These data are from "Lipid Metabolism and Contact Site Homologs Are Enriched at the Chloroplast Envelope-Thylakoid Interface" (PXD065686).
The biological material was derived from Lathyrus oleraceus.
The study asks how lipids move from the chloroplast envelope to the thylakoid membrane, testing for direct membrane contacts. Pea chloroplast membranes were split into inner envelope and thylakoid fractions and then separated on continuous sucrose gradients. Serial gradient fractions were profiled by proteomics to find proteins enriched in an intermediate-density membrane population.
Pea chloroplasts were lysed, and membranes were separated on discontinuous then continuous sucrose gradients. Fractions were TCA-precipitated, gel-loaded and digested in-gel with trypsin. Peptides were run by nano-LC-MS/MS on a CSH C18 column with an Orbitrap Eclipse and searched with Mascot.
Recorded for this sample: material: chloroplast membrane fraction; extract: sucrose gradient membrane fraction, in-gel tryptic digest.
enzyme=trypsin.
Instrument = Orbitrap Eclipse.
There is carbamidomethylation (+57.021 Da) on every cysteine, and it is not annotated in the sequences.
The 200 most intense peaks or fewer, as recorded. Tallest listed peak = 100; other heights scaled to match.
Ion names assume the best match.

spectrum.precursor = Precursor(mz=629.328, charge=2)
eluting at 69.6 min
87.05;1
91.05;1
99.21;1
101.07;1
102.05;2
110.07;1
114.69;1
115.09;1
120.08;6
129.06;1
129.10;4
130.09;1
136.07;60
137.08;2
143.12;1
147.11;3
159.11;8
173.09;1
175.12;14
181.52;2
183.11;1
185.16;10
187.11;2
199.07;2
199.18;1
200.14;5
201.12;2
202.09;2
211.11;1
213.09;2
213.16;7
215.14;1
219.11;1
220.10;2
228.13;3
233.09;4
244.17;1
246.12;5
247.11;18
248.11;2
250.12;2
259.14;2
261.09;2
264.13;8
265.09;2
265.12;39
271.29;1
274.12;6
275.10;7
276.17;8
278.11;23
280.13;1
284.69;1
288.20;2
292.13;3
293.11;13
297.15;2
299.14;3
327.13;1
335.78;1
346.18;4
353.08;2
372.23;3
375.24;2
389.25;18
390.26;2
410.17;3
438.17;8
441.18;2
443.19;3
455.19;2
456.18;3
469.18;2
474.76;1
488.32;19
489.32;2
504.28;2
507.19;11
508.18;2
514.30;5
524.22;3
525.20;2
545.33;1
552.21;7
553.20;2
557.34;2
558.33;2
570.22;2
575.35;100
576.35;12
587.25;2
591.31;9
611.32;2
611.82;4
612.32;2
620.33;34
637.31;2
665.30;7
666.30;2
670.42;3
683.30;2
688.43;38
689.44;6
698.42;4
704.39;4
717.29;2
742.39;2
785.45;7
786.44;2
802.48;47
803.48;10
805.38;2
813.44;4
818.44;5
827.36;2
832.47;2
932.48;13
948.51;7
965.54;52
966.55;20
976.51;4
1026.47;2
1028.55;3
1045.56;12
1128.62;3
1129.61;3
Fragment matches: 87.05 immonium N, 102.05 a1, 136.07 immonium Y, 137.08 immonium Y isotope, 159.11 int. SV-CO, 175.12 y1, 183.11 int. IS-H2O, 185.16 int. VL-CO, 187.11 int. SV, 200.14 int. NI-CO, 201.12 int. IS, 213.16 int. VL, 215.14 int. LT, 228.13 int. NI, 250.12 int. YN-CO, 259.14 y2-NH3, 265.12 a2, 275.10 b2-H2O, 276.17 y2, 278.11 int. YN, 293.11 b2, 299.14 int. YY-CO, 327.13 int. YY, 372.23 y3-NH3, 389.25 y3, 390.26 y3 isotope, 438.17 b3-H2O, 441.18 int. YYN, 456.18 b3, 474.76 y8-NH3++, 488.32 y4, 489.32 y4 isotope, 552.21 b4-H2O, 557.34 y5-H2O, 558.33 y5-NH3, 570.22 b4, 575.35 y5, 576.35 y5 isotope, 665.30 b5-H2O, 666.30 b5-H2O isotope, 670.42 y6-H2O, 683.30 b5, 688.43 y6, 689.44 y6 isotope, 785.45 y7-NH3, 802.48 y7, 803.48 y7 isotope, 948.51 y8-NH3, 965.54 y8, 966.55 y8 isotope
Candidates: {"Q(deam)YYNISVLTR": "99%"}
Neutral mass: 1256.641 Da; Order not fixed by the main ion series: Q1-Y2